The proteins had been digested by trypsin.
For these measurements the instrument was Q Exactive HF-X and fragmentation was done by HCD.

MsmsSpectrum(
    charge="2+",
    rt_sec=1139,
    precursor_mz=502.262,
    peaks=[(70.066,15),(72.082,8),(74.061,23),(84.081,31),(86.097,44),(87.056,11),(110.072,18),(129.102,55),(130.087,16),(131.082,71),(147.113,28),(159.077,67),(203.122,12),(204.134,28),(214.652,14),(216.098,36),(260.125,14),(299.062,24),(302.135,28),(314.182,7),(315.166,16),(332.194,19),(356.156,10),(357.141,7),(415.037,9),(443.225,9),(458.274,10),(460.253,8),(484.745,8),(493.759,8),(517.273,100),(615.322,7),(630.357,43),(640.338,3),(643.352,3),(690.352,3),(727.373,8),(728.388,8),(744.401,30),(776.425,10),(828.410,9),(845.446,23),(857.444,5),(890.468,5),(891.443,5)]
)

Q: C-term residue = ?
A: It is lysine (K).

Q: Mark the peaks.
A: y1 +K = 147.113 | y2 +G = 204.134 | y3 +Q = 332.194 | y4 +Q = 460.253 | y5 +G = 517.273 | y6 +L = 630.357 | y7 +N = 744.401 | y8 +T = 845.446 | b2 +SA = 159.077 | b3 +T = 260.125 | y1-H2O = 129.102 | y1-NH3 = 130.087 | y3-H2O = 314.182 | y3-NH3 = 315.166 | y4-NH3 = 443.225 | y7-NH3 = 727.373 | b4-H2O = 356.156 | b4-NH3 = 357.141 | a2 = 131.082 | int. TN = 216.098 | immonium T = 74.061 | immonium K-NH3 = 84.081 | immonium L/I = 86.097 | immonium N = 87.056

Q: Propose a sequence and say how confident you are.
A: SATNLGQQGK [0.99]

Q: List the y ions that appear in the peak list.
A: y1, y2, y3, y4, y5, y6, y7 and y8.